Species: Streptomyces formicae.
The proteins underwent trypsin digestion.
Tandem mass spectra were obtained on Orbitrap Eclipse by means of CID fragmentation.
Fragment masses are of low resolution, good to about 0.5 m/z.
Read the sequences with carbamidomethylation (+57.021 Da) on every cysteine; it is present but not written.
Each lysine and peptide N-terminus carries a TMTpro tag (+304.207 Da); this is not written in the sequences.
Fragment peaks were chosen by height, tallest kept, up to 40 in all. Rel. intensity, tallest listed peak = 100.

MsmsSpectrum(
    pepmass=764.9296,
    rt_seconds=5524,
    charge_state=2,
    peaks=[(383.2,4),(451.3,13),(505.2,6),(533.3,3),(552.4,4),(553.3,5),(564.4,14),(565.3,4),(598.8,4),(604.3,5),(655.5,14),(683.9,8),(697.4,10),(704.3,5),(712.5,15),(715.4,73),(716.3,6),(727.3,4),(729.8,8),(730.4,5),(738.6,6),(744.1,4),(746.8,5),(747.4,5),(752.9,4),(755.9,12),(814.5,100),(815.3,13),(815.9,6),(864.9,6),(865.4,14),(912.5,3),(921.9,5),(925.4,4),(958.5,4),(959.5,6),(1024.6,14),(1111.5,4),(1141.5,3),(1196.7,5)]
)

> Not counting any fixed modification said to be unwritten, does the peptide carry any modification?
None to report.

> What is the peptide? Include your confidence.
  LDAPIPIGDLGGS | 99%

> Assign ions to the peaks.
533.3: b2 | 604.3: b3 | 697.4: y8-H2O | 715.4: y8 | 716.3: y8 M+1 | 755.9: p-H2O++ | 814.5: b5 | 815.3: b5 M+1 | 925.4: y10 | 1024.6: b7 | 1111.5: y12 | 1196.7: b9

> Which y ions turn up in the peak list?
y8, y10 and y12.

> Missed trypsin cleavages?
None were missed.

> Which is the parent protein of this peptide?
Protein PhoH2 (KY5_5154, A0A291QEY8), residues 133 to 145.

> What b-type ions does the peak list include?
b2, b3, b5, b7 and b9.